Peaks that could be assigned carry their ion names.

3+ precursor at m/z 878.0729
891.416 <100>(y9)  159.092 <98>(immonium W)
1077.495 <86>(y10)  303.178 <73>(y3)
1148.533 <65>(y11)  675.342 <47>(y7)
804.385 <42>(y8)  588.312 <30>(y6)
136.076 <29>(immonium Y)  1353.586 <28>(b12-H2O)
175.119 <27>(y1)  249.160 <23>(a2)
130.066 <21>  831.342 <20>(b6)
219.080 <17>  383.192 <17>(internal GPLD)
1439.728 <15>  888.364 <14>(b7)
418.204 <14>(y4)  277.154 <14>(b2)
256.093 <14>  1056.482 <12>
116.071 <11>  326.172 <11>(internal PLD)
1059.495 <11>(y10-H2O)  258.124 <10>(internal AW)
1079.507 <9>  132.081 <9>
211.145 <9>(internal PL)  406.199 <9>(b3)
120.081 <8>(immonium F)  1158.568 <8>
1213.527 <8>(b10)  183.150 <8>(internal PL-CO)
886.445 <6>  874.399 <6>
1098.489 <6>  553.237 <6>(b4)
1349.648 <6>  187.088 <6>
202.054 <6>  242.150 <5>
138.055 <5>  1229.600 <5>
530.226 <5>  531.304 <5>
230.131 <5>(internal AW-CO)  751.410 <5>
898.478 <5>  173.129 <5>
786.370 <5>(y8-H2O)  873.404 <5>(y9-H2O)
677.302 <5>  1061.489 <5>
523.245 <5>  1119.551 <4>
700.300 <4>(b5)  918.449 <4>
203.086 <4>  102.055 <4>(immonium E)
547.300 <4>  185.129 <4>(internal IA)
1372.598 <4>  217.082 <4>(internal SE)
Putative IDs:
* LYEM[Oxidation]FMGPLDASIAWSESGLDGAR (0.98)
Precursor mass error: -0.6 ppm | Taxon: Bacillus subtilis | Order not fixed by the main ion series: L1-Y2, P8-D10, A11-I13, G19-L20, G22-A23

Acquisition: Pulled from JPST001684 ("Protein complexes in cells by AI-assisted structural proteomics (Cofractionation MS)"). Sample species: Bacillus subtilis subsp. subtilis str. 168. Sample details: strain: 168. Enzyme used for proteolysis: trypsin. Mass spectrometer: Q Exactive.